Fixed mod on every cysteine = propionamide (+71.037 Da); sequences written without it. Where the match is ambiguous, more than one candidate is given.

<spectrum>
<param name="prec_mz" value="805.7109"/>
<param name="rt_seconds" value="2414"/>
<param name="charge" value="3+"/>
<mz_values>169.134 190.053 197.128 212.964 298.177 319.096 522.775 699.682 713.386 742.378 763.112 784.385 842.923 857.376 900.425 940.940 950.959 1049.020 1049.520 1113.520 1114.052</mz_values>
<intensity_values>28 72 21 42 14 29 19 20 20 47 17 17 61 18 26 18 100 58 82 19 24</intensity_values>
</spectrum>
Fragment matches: 169.134 (int PV-CO); 190.053 (b1); 197.128 (int PV); 298.177 (int PVT); 319.096 (b2); 522.775 (y11^2+); 699.682 (y22^3+); 713.386 (y15^2+); 842.923 (y18^2+); 950.959 (y20^2+); 1049.020 (y22^2+); 1049.520 (y22^2+ iso1)
Shortlist:
1. [Acetyl]-M[Oxidation]EPVTDSGDRPGAPAASGLSASQR (confidence 90%)
Mods: acetylation on the N-terminus and oxidation on M1 | Elemental formula: C97H159N31O39S | Error: -1.0 ppm | Share of listed intensity explained: 70% | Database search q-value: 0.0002 | From protein: Guided entry of tail-anchored proteins factor (CAMLG, Q32LF9) | Protein's organism: Bos taurus | Order not shown by the fragments: P3-V4, T5-D6, S7-D9, R10-A13, P14-R24

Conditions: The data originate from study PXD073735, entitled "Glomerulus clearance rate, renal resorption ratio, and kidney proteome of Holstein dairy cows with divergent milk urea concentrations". Sample organism: Bos taurus. The peptides come from proteins digested with trypsin. Mass spectrometer used: Q Exactive HF.